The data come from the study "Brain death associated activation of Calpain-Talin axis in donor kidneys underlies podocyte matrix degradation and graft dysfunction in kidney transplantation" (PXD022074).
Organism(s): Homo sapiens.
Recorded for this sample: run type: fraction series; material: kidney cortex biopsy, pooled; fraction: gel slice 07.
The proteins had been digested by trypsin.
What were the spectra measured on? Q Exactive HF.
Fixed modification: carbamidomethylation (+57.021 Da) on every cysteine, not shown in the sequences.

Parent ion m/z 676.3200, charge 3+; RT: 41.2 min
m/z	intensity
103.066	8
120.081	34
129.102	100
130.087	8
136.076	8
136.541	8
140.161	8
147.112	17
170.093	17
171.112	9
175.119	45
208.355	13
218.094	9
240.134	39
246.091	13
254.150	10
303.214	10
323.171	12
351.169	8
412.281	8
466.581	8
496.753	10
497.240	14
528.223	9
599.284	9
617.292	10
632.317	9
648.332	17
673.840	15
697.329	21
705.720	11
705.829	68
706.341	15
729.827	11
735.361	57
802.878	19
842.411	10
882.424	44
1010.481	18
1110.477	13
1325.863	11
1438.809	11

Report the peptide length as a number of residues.
It has 17 residues.

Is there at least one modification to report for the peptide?
Yes, record cyclisation to pyroglutamate on the N-terminus and oxidation on M9.

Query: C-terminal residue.
R, that is, arginine.

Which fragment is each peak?
120.08 → immonium F
175.12 → y1
240.13 → b2
254.15 → PGV internal
303.21 → y2
497.24 → y8-NH3++
599.28 → b5-H2O
617.29 → b5
648.33 → y5
673.84 → y12-CH4SO++
705.83 → y12++
735.36 → y6
882.42 → y7
1010.48 → y8

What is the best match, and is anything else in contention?
(-17.03)-QKFETPGVM(+15.99)QFSSEEKR - 99%

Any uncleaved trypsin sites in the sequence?
Number missed: 2, directly after K2 and K16.